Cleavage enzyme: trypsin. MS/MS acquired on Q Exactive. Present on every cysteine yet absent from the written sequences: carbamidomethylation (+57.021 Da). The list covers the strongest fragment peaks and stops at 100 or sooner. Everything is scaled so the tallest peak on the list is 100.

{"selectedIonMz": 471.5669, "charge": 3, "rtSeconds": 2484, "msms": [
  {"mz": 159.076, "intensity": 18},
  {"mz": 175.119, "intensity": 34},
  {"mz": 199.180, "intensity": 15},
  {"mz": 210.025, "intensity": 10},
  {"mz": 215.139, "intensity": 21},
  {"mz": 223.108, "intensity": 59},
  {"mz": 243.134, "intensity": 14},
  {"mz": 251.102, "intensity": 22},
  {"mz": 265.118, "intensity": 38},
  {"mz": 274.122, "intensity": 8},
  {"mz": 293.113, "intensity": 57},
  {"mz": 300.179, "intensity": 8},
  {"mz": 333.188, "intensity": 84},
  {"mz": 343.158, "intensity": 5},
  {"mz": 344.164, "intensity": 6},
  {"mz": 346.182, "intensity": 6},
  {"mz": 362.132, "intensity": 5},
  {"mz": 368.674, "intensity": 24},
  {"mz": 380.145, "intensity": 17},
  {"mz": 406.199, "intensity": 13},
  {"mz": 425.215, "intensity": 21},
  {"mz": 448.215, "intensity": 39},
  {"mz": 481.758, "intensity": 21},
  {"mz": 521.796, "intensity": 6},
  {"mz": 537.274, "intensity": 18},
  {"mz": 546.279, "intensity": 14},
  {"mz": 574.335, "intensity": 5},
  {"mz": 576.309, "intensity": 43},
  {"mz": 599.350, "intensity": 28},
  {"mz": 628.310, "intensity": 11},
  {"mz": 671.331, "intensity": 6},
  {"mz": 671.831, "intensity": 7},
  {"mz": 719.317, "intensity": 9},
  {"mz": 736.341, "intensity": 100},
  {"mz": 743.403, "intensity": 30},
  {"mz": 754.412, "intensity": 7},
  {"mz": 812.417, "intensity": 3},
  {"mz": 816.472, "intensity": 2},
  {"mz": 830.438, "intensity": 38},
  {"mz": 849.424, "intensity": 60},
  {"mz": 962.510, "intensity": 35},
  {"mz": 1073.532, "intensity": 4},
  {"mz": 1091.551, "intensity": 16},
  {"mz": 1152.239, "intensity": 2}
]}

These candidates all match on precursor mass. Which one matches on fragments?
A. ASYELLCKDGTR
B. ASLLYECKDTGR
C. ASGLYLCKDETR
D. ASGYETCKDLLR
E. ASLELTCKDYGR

Option A: ASYELLCKDGTR. Looking at matched b and y ions, we get 14 for A, 8 for B, 3 for C, 3 for D and 3 for E.

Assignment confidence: 0.99
Peak identities: b2 = 159.076, y1 = 175.119, internal-EL-CO = 215.139, internal-SY-CO = 223.108, internal-EL = 243.134, internal-SY = 251.102, internal-YE-CO = 265.118, internal-LC = 274.122, internal-YE = 293.113, y3 = 333.188, internal-SYE-H2O = 362.132, y6++ = 368.674, internal-SYE = 380.145, internal-YEL = 406.199, y7++ = 425.215, y4 = 448.215, y8++ = 481.758, y9-H2O++ = 537.274, y9++ = 546.279, y5 = 576.309, y11++ = 671.331, y11++ iso1 = 671.831, y6-NH3 = 719.317, y6 = 736.341, y7 = 849.424, y8 = 962.510, y9-H2O = 1073.532, y9 = 1091.551